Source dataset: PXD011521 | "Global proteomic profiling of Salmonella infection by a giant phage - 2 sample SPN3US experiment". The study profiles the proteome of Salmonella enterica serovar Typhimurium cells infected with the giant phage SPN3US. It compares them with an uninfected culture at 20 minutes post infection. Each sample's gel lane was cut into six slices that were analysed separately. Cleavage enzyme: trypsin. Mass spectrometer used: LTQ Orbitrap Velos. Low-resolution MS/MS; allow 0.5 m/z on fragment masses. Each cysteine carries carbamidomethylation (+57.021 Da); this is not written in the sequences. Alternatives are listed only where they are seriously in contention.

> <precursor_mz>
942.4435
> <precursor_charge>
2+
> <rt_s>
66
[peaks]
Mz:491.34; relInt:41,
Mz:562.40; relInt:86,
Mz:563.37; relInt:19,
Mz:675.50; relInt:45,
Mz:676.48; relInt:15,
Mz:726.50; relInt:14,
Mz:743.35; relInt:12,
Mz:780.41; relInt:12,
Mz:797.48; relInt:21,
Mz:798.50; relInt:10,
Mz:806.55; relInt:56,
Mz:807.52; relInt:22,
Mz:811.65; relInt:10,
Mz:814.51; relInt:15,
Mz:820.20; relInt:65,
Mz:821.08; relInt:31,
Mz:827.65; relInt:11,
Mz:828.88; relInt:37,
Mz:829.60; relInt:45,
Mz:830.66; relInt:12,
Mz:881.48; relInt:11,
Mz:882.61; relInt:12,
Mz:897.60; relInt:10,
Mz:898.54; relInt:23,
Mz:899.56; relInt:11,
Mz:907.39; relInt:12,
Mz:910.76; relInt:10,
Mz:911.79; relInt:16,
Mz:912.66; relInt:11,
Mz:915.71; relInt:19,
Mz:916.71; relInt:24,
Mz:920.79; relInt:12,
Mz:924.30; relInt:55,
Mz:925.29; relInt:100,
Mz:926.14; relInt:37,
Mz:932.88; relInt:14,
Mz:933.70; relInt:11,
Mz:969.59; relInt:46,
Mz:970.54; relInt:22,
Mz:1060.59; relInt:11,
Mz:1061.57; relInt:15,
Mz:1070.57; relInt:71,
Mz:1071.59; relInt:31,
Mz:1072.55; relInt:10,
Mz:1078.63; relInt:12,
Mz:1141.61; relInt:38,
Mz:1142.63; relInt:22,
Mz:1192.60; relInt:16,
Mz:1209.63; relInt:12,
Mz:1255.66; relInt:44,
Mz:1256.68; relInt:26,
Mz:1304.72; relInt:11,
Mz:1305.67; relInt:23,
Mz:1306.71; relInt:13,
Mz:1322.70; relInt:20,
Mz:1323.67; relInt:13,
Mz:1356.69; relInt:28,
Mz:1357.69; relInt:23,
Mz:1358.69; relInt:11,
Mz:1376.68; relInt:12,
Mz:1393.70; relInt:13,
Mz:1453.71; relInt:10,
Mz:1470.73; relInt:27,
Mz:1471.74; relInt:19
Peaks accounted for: 491.34 -> y4 | 562.40 -> y5 | 563.37 -> y5 M+1 | 675.50 -> y6 | 676.48 -> y6 M+1 | 743.35 -> b6 | 797.48 -> b7-NH3 | 798.50 -> b7-NH3 M+1 | 806.55 -> y7 | 807.52 -> y7 M+1 | 814.51 -> b7 | 828.88 -> y14++ | 898.54 -> b8-NH3 | 899.56 -> b8-NH3 M+1 | 969.59 -> y8 | 970.54 -> y8 M+1 | 1060.59 -> b9-H2O | 1061.57 -> b9-NH3 | 1070.57 -> y9 | 1071.59 -> y9 M+1 | 1078.63 -> b9 | 1141.61 -> y10 | 1142.63 -> y10 M+1 | 1192.60 -> b10-NH3 | 1209.63 -> b10 | 1255.66 -> y11 | 1256.68 -> y11 M+1 | 1304.72 -> b11-H2O | 1305.67 -> b11-NH3 | 1306.71 -> b11-NH3 M+1 | 1322.70 -> b11 | 1323.67 -> b11 M+1 | 1356.69 -> y12 | 1357.69 -> y12 M+1 | 1376.68 -> b12-NH3 | 1393.70 -> b12 | 1453.71 -> y13-NH3 | 1470.73 -> y13 | 1471.74 -> y13 M+1
Possible identities:
1. LNWNTNATYMIASEQK | firm, 99%
Elemental formula: C82H126N22O27S | Calculated mass: 1882.8883 Da | Precursor mass error: -8.4 ppm | Matched intensity: 63% | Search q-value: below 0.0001 | Order not fixed by the main ion series: L1-N2, S13-K16